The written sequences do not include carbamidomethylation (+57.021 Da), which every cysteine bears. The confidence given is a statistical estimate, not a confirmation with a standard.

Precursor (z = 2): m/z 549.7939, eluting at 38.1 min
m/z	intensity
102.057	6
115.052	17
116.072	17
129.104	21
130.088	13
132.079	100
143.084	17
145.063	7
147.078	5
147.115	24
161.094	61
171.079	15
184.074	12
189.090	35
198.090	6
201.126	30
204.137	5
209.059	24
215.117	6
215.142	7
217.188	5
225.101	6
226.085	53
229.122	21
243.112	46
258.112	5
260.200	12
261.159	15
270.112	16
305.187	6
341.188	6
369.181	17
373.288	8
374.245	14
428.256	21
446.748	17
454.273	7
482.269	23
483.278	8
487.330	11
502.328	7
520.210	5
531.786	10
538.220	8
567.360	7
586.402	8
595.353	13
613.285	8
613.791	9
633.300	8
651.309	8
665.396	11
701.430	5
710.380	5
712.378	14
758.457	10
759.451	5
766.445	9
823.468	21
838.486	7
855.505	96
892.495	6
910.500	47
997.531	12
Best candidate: TSSGTYEIIK
Est. probability: 0.99
PTMs: none
Share of listed intensity explained: 30%
Backbone bonds with an ion: 9 of 9
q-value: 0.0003
Residues whose order the peaks leave open: none
Matched peaks: 147.115 y1 +K; 260.200 y2 +I; 373.288 y3 +I; 502.328 y4 +E; 665.396 y5 +Y; 766.445 y6 +T; 823.468 y7 +G; 910.500 y8 +S; 997.531 y9 +S; 189.090 b2 +TS; 129.104 y1-H2O; 130.088 y1-NH3; 892.495 y8-H2O; 446.748 y8-H2O++; 171.079 b2-H2O; 258.112 b3-H2O; 161.094 a2; 102.057 Imm-E
Likely interfering peptide: NQPGDVLLNK (2+, m/z 549.31): 243.112 b2; 261.159 y2; 374.245 y3; 487.330 y4; 586.402 y5; 701.430 y6; 855.505 y8

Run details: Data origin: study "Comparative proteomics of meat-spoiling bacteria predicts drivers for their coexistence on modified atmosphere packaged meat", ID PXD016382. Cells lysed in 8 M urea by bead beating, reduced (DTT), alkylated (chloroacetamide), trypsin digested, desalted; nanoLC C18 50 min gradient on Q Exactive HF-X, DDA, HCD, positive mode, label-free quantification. Sample details: material: bacterial cells; medium: meat simulation medium; time: exponential growth phase. Proteins were cut into peptides with trypsin. MS/MS on Q Exactive HF-X, fragmentation by HCD.